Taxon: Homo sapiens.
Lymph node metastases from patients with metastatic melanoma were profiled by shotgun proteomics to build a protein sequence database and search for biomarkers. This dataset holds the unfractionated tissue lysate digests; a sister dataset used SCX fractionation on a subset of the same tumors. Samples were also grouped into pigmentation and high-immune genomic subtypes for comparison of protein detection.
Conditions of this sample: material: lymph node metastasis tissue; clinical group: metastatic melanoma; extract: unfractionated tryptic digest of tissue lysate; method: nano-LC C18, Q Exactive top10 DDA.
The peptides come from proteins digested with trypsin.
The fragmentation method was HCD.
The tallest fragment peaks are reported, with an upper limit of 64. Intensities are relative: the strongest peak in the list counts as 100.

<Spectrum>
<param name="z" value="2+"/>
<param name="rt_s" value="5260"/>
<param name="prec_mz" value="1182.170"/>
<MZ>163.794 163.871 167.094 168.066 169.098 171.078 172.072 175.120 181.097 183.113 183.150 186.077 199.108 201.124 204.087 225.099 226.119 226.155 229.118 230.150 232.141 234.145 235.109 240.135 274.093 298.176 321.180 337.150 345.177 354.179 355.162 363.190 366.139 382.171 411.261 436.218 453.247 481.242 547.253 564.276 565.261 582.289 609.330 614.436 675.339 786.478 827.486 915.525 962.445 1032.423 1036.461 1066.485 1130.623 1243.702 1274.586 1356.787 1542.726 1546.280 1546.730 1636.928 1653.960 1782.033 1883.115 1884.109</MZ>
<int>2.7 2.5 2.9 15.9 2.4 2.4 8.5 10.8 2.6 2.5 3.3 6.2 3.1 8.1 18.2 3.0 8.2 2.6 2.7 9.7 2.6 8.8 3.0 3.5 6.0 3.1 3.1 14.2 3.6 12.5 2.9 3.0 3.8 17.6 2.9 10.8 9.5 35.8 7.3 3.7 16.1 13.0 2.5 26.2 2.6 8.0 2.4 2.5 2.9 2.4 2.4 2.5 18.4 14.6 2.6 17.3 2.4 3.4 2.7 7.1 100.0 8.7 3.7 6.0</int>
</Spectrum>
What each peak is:
- 175.120: y1 +R
- 614.436: y5
- 786.478: y7 +GD
- 915.525: y8 +E
- 1130.623: y10 +SQ
- 1243.702: y11 +I
- 1356.787: y12 +I
- 1653.960: y15 +PTV
- 827.486: y15++
- 1782.033: y16 +K
- 1883.115: y17 +T
- 382.171: b4
- 481.242: b5 +V
- 582.289: b6 +T
- 1636.928: y15-NH3
- 564.276: b6-H2O
- 565.261: b6-NH3
- 183.113: a2
- 240.135: a3
- 354.179: a4
- 453.247: a5
- 172.072: internal-GN
- 181.097: internal-PT-H2O
- 199.108: internal-PT
- 201.124: internal-VT
- 226.155: internal-KP
- 230.150: internal-TK
- 298.176: internal-PTV
- 411.261: internal-PTVI
- 1884.109: y17 iso1
Best hit: (pyro)-QVGNVTKPTVIISQEGDKVVIR
Posterior probability: 0.99
Molecular formula: C104H179N29O33; Monoisotopic mass: 2362.3220 Da; Intensity explained: 70%